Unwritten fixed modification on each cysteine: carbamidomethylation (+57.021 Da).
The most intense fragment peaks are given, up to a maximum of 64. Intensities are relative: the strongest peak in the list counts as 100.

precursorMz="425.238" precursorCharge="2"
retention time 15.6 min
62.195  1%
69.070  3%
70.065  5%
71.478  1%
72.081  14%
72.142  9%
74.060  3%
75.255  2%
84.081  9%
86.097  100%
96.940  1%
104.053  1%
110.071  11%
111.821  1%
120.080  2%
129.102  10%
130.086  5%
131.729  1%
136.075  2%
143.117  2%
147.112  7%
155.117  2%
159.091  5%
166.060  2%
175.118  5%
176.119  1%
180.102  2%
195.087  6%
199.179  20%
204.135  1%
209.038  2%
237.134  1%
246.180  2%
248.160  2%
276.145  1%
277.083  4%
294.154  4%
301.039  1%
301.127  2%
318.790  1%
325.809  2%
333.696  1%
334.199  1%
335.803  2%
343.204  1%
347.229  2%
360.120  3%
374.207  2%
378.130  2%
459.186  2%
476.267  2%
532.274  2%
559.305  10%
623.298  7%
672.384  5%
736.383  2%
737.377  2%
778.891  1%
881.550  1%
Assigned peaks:
y1: 147.112
y2: 246.180
y3: 347.229
y4: 476.267
y5: 623.298
y6: 736.383
b3: 374.207
y1-H2O: 129.102
y1-NH3: 130.086
y5-CH4SO: 559.305
y6-CH4SO: 672.384
a2: 199.179
int. M(ox)E: 277.083
int. M(ox)ET-H2O: 360.120
int. M(ox)ET: 378.130
imm(V): 72.081
imm(T): 74.060
imm(K-NH3): 84.081
imm(L/I): 86.097
imm(M): 104.053
Assignment: IIM(ox)ETVK, high
Modifications: oxidation on M3 | Chemical formula: C37H68N8O12S | Monoisotopic mass: 848.4677 Da | Cleavages seen: 6 of 6 | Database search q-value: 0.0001 | From protein: Thiazole synthase (thiG, A0A0K2GH65) | Location: 174-180 | Organism: Nitrospira moscoviensis | Measured neutral mass: 848.461 Da

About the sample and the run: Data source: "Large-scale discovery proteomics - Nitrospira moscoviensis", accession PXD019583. The sample was prepared from Nitrospira moscoviensis. Sample details: run type: fraction series; strain: M-1; genome: NZ_CP011801.1; material: cells; medium: NOB mineral salts medium with nitrite; setting: membrane bioreactor, steady state; extract: soluble protein fraction, high pH reversed-phase fractionated; fraction: high pH fraction 4. Digestion: trypsin. Acquired on Q Exactive.